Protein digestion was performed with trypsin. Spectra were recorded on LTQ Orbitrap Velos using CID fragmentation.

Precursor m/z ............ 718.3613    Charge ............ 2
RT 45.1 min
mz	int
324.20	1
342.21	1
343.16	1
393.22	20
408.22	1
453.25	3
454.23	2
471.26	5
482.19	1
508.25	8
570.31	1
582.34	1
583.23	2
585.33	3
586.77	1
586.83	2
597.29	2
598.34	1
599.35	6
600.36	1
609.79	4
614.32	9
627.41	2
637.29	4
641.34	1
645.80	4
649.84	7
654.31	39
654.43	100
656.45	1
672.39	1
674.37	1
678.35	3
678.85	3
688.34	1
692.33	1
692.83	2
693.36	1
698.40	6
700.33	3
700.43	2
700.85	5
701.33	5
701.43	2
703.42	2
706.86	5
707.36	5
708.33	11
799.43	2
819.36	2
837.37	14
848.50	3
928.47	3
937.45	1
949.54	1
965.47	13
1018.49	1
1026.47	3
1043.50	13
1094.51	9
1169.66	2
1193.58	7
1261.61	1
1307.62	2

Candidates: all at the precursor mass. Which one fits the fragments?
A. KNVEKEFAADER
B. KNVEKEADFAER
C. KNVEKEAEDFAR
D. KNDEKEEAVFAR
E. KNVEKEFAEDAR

The answer is KNVEKEAEDFAR, option C. The b and y ion matches total 12 for A, 14 for B, 18 for C, 7 for D and 12 for E.

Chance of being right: 99%
Annotation:
  324.20 b_3-18
  342.21 b_3
  343.16 int. NVE
  393.22 y_3
  453.25 b_4-18
  454.23 b_4-17
  471.26 b_4
  508.25 y_4
  597.29 y_10(2+)
  599.35 b_5
  637.29 y_5
  645.80 y_11-17(2+)
  654.31 y_11(2+)
  708.33 y_6
  799.43 b_7
  819.36 y_7-18
  837.37 y_7
  928.47 b_8
  965.47 y_8
  1026.47 b_9-17
  1043.50 b_9
  1094.51 y_9
  1193.58 y_10
  1261.61 b_11
  1307.62 y_11